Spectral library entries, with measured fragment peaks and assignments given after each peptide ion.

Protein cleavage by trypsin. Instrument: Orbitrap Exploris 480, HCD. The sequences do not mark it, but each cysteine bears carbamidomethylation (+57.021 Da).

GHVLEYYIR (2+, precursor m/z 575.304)
-----
(110.071 : 10) immonium H
(120.080 : 4)
(122.071 : 7)
(129.101 : 26)
(136.075 : 6) immonium Y
(147.112 : 3)
(150.065 : 6)
(158.091 : 3) y1-17
(159.111 : 2)
(167.092 : 24) a2
(175.118 : 18) y1
(178.060 : 21)
(185.163 : 3) VL-28 internal
(195.087 : 100) b2
(197.163 : 4)
(209.139 : 3) HV-28 internal
(213.158 : 2) VL internal
(237.132 : 3) HV internal
(243.132 : 3) LE internal
(271.175 : 4) y2-17
(276.144 : 4) b3-18
(293.112 : 2) EY internal
(294.154 : 26) b3
(330.127 : 3)
(342.198 : 2) VLE internal
(406.195 : 4) LEY internal
(434.237 : 3) y3-17
(451.262 : 3) y3
(519.744 : 2)
(536.277 : 2) b5
(557.785 : 7)
(569.260 : 3) LEYY internal
(614.326 : 16) y4
(666.309 : 4)
(743.367 : 16) y5
(795.358 : 5)
(856.452 : 56) y6
(910.385 : 11)
(955.519 : 49) y7
(1038.474 : 3)
-----
Est. probability: 99%

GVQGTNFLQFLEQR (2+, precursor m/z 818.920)
-----
(110.070 : 38)
(120.080 : 65) immonium F
(129.065 : 24)
(129.102 : 96) a2
(136.075 : 26)
(157.096 : 38) b2
(173.127 : 67)
(175.118 : 71) y1
(186.086 : 31) QG internal
(199.179 : 25)
(201.123 : 39)
(226.118 : 28)
(230.113 : 23)
(285.155 : 22) b3
(303.176 : 44) y2
(328.185 : 23)
(366.137 : 24)
(384.148 : 28)
(432.218 : 41) y3
(448.258 : 20)
(476.225 : 28)
(484.322 : 71)
(522.314 : 21)
(531.212 : 22)
(545.303 : 45) y4
(576.270 : 23)
(663.303 : 32)
(692.370 : 61) y5
(731.870 : 23) y12-18^2+
(762.373 : 24)
(877.396 : 24)
(933.511 : 78) y7
(1002.462 : 40)
(1040.456 : 41)
(1080.580 : 53) y8
(1103.514 : 55)
(1194.622 : 65) y9
(1295.661 : 27) y10
(1321.586 : 22)
(1352.689 : 100) y11
-----
Est. probability: 99%

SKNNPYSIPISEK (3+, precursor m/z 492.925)
-----
(110.070 : 6)
(115.086 : 11)
(120.080 : 7)
(129.102 : 32) y1-18
(130.085 : 8) y1-17
(136.075 : 51) immonium Y
(147.112 : 20) y1
(173.128 : 6)
(175.118 : 8)
(183.148 : 20) IP-28 internal
(211.143 : 13) IP internal
(216.134 : 5) b2
(217.080 : 5) SE internal
(233.127 : 9)
(258.144 : 5) y2-18
(276.155 : 6) y2
(287.164 : 32) y5^2+
(298.175 : 12) SIP internal
(330.158 : 8)
(338.672 : 11)
(363.186 : 46) y3
(409.210 : 5)
(427.205 : 12)
(444.218 : 21) b4
(456.290 : 6)
(476.269 : 12) y4
(483.798 : 4)
(505.234 : 5)
(524.242 : 5) b5-17
(541.271 : 11) b5
(545.233 : 5)
(562.262 : 11)
(564.261 : 8)
(573.321 : 100) y5
(686.410 : 5) y6
(756.317 : 4)
(773.452 : 20)
(774.470 : 7)
(789.369 : 7)
(791.362 : 8) b7
-----
Est. probability: 99%

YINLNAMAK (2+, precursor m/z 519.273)
-----
(110.070 : 5)
(120.080 : 88)
(129.101 : 51) y1-18
(130.086 : 30) y1-17
(133.042 : 45)
(136.075 : 56) immonium Y
(145.079 : 8)
(147.112 : 42) y1
(165.101 : 9)
(173.073 : 27)
(201.068 : 18)
(201.104 : 16)
(218.149 : 5) y2
(228.133 : 6)
(244.090 : 10)
(249.158 : 31) a2
(272.105 : 7)
(289.130 : 14)
(290.114 : 10)
(307.142 : 67)
(316.094 : 8)
(333.120 : 7)
(344.127 : 12)
(413.214 : 8)
(444.146 : 17)
(454.210 : 14)
(472.183 : 57)
(534.267 : 5) y5
(557.271 : 35)
(558.264 : 5)
(585.266 : 100)
(678.321 : 6)
(704.340 : 36)
(732.334 : 81)
(761.391 : 18) y7
(801.355 : 6)
(810.380 : 12)
(864.369 : 14)
(892.364 : 13)
(910.378 : 5)
-----
Est. probability: 99%

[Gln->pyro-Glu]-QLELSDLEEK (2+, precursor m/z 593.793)
-----
(110.071 : 10)
(120.080 : 23)
(127.086 : 20)
(129.102 : 25) y1-18
(130.086 : 14) y1-17
(136.075 : 8)
(147.112 : 27) y1
(155.081 : 27)
(157.133 : 9)
(169.132 : 15)
(173.074 : 9)
(175.118 : 17)
(185.127 : 8)
(187.143 : 17)
(197.127 : 87) a2
(201.122 : 18) LS internal
(215.138 : 15) LE-28 internal
(225.122 : 46) b2
(243.133 : 14) LE internal
(258.143 : 27) y2-18
(276.154 : 29) y2
(312.156 : 7)
(316.149 : 13) LSD internal
(326.171 : 12) a3
(354.164 : 31) b3
(387.186 : 19) y3-18
(405.196 : 14) y3
(445.191 : 11) ELSD internal
(518.280 : 25) y4
(574.235 : 7)
(633.301 : 29) y5
(662.395 : 9)
(720.336 : 100) y6
(777.421 : 10)
(833.418 : 30) y7
(908.458 : 13)
(932.545 : 17)
(944.455 : 8) y8-18
(1031.611 : 7)
(1087.462 : 9)
-----
Est. probability: 99%